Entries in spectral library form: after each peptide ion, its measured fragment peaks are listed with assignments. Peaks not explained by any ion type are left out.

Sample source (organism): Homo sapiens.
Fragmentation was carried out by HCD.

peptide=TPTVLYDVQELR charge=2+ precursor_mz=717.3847
102.055 <35> = immonium E
136.076 <123> = immonium Y
171.113 <183> = a2+
173.129 <103> = int(TV-CO)
175.119 <150> = y1+
181.097 <101> = b2-H2O+
183.113 <47> = int(TV-H2O)
199.108 <323> = b2+
201.124 <149> = int(TV)
280.166 <115> = int(PTV-H2O)
282.144 <144> = b3-H2O+
288.203 <118> = y2+
298.177 <95> = int(PTV)
300.156 <196> = b3+
343.161 <48> = int(DVQ)
371.228 <45> = a4+
381.214 <204> = b4-H2O+
392.180 <25> = int(LYD)
399.224 <154> = b4+
411.260 <44> = int(PTVL)
417.245 <38> = y3+
484.313 <36> = a5+
494.299 <50> = b5-H2O+
512.311 <43> = b5+
545.305 <30> = y4+
644.369 <280> = y5+
666.865 <43> = y11++
708.378 <37> = precursor-H2O++
759.400 <340> = y6+
922.462 <827> = y7+
1035.546 <999> = y8+
1134.614 <256> = y9+
1235.662 <315> = y10+
Chance of being right: 99%